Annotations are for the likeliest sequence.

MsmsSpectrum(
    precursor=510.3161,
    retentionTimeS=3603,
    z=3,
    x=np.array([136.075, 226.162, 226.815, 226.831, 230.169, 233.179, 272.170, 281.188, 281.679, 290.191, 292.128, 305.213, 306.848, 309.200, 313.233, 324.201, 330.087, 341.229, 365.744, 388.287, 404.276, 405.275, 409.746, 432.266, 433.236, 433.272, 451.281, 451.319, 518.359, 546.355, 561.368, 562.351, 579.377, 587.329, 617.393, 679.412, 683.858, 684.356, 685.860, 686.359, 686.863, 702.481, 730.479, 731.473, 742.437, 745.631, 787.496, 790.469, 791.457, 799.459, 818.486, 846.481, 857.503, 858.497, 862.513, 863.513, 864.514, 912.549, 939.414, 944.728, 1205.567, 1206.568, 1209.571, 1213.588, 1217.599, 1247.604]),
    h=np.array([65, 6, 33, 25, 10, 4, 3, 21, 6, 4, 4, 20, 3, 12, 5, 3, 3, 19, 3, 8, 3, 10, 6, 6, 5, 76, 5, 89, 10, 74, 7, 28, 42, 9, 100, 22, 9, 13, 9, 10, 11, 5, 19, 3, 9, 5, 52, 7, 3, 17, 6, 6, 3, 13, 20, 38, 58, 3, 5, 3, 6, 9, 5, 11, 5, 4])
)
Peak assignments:
mz,ion
451.319,y1
226.162,y1^2+
579.377,y2
290.191,y2^2+
742.437,y3
799.459,y4
912.549,y5
433.272,b1
546.355,b2
617.393,b3
730.479,b4
787.496,b5
561.368,y2-H2O
562.351,y2-NH3
281.679,y2-NH3^2+
405.275,a1
518.359,a2
702.481,a4
292.128,internal YQ
136.075,immonium Y
305.213,whole tag
Peptide candidates:
1. [+304.2071]-QIALGYQK[+304.2071]: 99%
PTMs: a TMTpro tag on the N-terminus and a TMTpro tag on K8
Formula: C58[13C]14H119N13[15N]4O18
Matched intensity: 58%
Cleavages seen: 7 of 7
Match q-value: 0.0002
Order not shown by the fragments: none

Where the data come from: The material is from Bdellovibrio bacteriovorus HD100. The protease here was trypsin. Recorded on Orbitrap Fusion Lumos.